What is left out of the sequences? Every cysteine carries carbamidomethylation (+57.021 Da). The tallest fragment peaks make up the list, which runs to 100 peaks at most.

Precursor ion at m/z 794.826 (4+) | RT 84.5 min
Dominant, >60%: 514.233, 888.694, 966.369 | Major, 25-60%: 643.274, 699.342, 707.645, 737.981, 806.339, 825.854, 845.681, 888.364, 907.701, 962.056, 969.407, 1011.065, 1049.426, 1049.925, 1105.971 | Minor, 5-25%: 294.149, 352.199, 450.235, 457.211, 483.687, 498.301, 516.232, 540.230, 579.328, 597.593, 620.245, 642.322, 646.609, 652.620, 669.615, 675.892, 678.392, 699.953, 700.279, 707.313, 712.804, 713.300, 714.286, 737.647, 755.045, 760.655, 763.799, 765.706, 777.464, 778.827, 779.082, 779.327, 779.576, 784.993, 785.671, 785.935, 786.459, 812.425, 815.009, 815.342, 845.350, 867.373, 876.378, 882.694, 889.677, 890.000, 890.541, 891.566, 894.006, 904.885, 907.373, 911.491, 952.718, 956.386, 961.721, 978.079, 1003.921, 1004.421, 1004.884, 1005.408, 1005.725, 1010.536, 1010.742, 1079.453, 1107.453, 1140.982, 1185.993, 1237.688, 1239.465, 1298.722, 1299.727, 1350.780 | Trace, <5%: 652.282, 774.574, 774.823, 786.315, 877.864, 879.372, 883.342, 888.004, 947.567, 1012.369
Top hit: RLLDPCEHQCDPETGECLCYEGYM[Oxidation]K (99%)
Modifications: oxidation on M24 | Molecular formula: C130H198N36O47S5 | Calculated monoisotopic mass: 3175.2814 Da
Annotation: 294.149 [y2] | 450.235 [y4-64] | 457.211 [y3] | 483.687 [y7^2+] | 498.301 [b4] | 514.233 [y4] | 540.230 [y8^2+] | 620.245 [y9^2+] | 643.274 [y5] | 646.609 [b16^3+] | 699.953 [b17^3+] | 712.804 [b11^2+] | 713.300 [b11^2+ M+1] | 737.647 [b18^3+] | 737.981 [b18^3+ M+1] | 763.799 [y12^2+] | 778.827 [prec-64^4+] | 779.082 [prec-64^4+ M+1] | 779.327 [prec-64^4+ M+2] | 779.576 [prec-64^4+ M+3] | 806.339 [y6] | 825.854 [b13^2+] | 845.350 [b20^3+] | 845.681 [b20^3+ M+1] | 867.373 [b14-18^2+] | 876.378 [b14^2+] | 888.364 [b21^3+] | 888.694 [b21^3+ M+1] | 904.885 [b15^2+] | 907.373 [b22^3+] | 907.701 [b22^3+ M+1] | 961.721 [b23^3+] | 962.056 [b23^3+ M+1] | 966.369 [y7] | 969.407 [b16^2+] | 1010.742 [b24^3+] | 1049.426 [b17^2+] | 1049.925 [b17^2+ M+1] | 1079.453 [y8] | 1105.971 [b18^2+] | 1185.993 [b19^2+]

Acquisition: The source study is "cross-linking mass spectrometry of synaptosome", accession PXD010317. Source species: Mus musculus. Synaptosomes/microsomes isolated by sucrose-gradient centrifugation, cross-linked with 1 mM DSSO, reduced, alkylated, Lys-C/trypsin digested, SCX fractionated; C18 reversed-phase LC on Orbitrap with CID-MS2-MS3-ETD-MS2 acquisition. Sample conditions: run type: fraction series; strain: C57BL/6; material: hippocampus; extract: synaptosome fraction; treatment: DSSO cross-linking; fraction: SCX fraction 19. Digest: trypsin. Which instrument and fragmentation? LTQ Orbitrap Elite and CID.